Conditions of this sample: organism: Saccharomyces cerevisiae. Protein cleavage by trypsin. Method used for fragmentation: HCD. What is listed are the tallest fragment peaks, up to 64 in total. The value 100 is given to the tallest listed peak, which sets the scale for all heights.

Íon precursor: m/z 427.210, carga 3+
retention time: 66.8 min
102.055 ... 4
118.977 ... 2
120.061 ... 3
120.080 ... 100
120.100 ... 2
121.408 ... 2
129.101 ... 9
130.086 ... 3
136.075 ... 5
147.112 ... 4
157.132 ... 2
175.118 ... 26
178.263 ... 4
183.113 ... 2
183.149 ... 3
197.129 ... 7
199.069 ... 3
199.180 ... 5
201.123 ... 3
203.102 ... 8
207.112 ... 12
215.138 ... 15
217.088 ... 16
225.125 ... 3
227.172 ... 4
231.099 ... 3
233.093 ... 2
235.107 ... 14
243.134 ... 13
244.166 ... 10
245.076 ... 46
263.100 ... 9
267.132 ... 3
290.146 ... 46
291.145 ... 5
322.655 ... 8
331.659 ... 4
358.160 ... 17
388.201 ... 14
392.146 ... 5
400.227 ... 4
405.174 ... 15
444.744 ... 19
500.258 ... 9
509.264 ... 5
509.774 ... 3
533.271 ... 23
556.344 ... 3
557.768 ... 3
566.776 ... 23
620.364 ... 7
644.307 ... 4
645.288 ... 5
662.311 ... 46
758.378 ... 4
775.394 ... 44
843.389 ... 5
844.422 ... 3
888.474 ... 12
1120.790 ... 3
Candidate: LFEDLKEDDR
P(correct): 0.80
Other possibilities: LFEDLEKDDR 0.10
Interpreted peaks for the first candidate: 175.12 = y1; 290.15 = y2; 405.17 = y3; 662.31 = y5; 331.66 = y5^2; 775.39 = y6; 388.20 = y6^2; 645.29 = y5-17; 322.66 = y5-18^2; 245.08 = internal ED; 358.16 = internal EDL; 392.15 = internal FED; 102.06 = imm(E); 120.08 = imm(F)